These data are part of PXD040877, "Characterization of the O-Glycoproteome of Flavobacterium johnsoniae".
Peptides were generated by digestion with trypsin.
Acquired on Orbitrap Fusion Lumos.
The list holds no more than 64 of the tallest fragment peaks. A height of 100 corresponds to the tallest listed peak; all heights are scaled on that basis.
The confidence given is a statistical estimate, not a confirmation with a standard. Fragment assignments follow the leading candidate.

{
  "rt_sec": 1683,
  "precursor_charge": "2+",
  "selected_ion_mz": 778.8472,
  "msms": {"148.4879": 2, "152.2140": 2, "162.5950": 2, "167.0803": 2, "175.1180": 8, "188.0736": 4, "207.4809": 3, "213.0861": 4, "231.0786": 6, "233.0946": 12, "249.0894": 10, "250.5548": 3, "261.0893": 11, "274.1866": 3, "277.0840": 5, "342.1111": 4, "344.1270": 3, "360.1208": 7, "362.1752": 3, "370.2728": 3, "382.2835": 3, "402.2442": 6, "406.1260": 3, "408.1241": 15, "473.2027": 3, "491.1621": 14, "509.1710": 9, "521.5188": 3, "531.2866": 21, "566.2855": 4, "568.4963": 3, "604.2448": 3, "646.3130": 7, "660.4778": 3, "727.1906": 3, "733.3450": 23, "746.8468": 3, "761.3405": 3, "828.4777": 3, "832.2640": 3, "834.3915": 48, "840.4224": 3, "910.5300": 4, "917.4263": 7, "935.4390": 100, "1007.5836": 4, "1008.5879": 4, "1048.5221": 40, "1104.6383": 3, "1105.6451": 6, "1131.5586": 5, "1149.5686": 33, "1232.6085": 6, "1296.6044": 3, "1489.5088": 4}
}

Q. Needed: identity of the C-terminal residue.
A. Arginine, i.e. R.

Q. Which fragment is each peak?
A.
- 175.1180: y1
- 274.1866: y2
- 402.2442: y3
- 531.2866: y4
- 646.3130: y5
- 733.3450: y6
- 834.3915: y7
- 935.4390: y8
- 1048.5221: y9
- 1149.5686: y10
- 1296.6044: y11
- 261.0893: b2
- 408.1241: b3
- 509.1710: b4
- 917.4263: y8-H2O
- 1131.5586: y10-H2O
- 566.2855: y10-H2O++
- 1232.6085: y11-CH4SO
- 344.1270: b3-CH4SO
- 491.1621: b4-H2O
- 604.2448: b5-H2O
- 233.0946: a2
- 746.8468: precursor-CH4SO++
- 231.0786: int. M(ox)T-H2O
- 249.0894: int. M(ox)T
- 277.0840: int. EM(ox)
- 362.1752: int. M(ox)TL

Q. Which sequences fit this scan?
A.
* MEM(ox)TLTTSDEQVR	very likely

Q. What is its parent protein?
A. Cytochrome c oxidase, subunit III (Fjoh_1659, A5FJD1), residues 1 to 13.

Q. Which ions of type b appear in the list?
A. b2, b3 and b4.

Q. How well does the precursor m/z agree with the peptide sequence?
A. Computed m/z 778.8502, giving -3.8 ppm error.